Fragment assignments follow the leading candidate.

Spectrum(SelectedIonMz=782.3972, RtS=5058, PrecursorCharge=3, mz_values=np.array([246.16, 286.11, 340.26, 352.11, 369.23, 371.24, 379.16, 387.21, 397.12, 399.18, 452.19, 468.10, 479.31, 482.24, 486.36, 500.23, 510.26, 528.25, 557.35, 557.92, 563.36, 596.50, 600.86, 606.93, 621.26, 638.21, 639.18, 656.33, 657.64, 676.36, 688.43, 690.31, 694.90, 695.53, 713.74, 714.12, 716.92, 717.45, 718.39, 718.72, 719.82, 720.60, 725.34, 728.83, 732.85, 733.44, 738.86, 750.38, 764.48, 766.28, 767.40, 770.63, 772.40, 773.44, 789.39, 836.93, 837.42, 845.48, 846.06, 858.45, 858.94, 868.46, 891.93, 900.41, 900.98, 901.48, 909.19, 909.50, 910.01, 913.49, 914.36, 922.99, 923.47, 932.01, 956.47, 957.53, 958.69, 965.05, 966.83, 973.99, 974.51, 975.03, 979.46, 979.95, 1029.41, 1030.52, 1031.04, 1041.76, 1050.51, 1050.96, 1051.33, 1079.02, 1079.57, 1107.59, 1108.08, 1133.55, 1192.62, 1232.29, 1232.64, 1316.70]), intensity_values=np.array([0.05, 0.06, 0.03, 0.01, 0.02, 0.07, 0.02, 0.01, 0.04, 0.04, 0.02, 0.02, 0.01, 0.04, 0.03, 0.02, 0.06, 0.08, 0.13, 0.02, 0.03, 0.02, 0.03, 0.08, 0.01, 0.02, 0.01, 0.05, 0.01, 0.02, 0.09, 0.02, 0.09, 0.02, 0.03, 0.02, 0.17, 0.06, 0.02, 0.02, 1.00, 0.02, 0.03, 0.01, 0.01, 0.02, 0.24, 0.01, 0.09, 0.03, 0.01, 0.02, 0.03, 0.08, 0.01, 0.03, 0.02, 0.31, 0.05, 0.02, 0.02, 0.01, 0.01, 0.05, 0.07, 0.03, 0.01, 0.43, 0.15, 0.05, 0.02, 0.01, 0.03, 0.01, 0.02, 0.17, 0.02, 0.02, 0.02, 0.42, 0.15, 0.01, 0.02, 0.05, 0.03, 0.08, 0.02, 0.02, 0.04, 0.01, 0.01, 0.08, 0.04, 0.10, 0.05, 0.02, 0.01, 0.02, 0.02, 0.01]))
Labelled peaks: {"y2": 246.16, "y5": 563.36, "y9": 957.53, "y10²⁺": 557.35, "y12²⁺": 688.43, "y13²⁺": 716.92, "y15²⁺": 845.48, "y16²⁺": 909.50, "y17²⁺": 973.99, "y18²⁺": 1030.52, "y19²⁺": 1079.02, "y19³⁺": 719.82, "y20²⁺": 1107.59, "y20³⁺": 738.86, "b3": 286.11, "b4": 399.18, "b5": 528.25, "b6": 656.33, "b8": 913.49, "b11": 1232.64, "b12²⁺": 694.90, "b19²⁺": 1050.51, "b5-H2O": 510.26, "b7-H2O": 766.28, "b7-H2O isotope": 767.40, "b8 isotope": 914.36, "y9 isotope": 958.69}
Top hit: MGPLEQQEGYVRPALLSTEAR [secure, 99%]
Mods: none
Precursor mass error: -6.3 ppm
Intensity explained: 64%
Bond coverage: 12 of 20
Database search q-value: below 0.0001
Observed mass: 2344.170 Da
Order not shown by the fragments: Q7-E8, Y10-V11, P13-L16, S17-E19, A20-R21

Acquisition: The sample material stems from Prymnesium parvum. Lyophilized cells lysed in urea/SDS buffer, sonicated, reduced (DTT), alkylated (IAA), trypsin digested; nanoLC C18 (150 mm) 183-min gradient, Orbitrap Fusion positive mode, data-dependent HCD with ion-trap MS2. Recorded for this sample: strain: 12B1; material: lyophilized cell pellet; extract: tryptic peptides (urea/SDS lysate). Cleavage enzyme: trypsin. The mass spectrometer used was Orbitrap Fusion, with CID as the fragmentation method. MS2 resolution: low (0.5 m/z tolerance).